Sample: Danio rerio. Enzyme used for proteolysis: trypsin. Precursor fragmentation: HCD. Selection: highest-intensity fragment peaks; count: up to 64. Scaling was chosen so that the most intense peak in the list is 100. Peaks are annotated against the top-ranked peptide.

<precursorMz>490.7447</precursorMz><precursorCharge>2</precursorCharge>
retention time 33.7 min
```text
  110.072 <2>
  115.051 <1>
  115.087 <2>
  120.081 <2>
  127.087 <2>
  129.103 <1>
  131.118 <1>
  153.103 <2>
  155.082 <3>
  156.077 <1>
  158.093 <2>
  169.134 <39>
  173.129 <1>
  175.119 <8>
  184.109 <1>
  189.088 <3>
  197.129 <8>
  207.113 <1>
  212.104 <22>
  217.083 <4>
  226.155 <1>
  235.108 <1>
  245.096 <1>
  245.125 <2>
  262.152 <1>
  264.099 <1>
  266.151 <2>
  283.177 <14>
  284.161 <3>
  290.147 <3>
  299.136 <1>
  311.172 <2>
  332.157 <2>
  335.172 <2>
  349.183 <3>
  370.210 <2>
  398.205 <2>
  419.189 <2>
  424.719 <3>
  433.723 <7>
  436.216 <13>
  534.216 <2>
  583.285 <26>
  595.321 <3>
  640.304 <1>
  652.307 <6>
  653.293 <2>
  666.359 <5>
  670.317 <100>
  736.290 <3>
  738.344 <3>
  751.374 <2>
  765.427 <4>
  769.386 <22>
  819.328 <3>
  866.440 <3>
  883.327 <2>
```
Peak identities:
  115.051 b2
  120.081 imm F
  127.087 int. GP-CO
  155.082 int. GP
  158.093 y1-NH3
  169.134 int. PV-CO
  175.119 y1
  184.109 a3
  197.129 int. PV
  207.113 int. SF-CO
  212.104 b3
  235.108 int. SF
  245.125 y2-NH3
  262.152 y2
  266.151 int. PVS-H2O
  283.177 a4
  284.161 int. PVS
  311.172 b4
  332.157 y3-NH3
  349.183 y3
  370.210 a5
  398.205 b5
  419.189 y4-NH3
  424.719 y8-H2O^2
  433.723 y8^2
  436.216 y4
  583.285 y5
  652.307 y6-H2O
  653.293 y6-NH3
  670.317 y6
  751.374 y7-H2O
  769.386 y7
  866.440 y8
Sequence: GGPVSFSSSR (confident, 99%)
Cleavages seen: 8 of 9; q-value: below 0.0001; Protein match: Myosin-10 isoform X1 (myh10, A0A8M3BA62); Position in protein: 1972-1981; Organism: Danio rerio; Neutral mass: 979.475 Da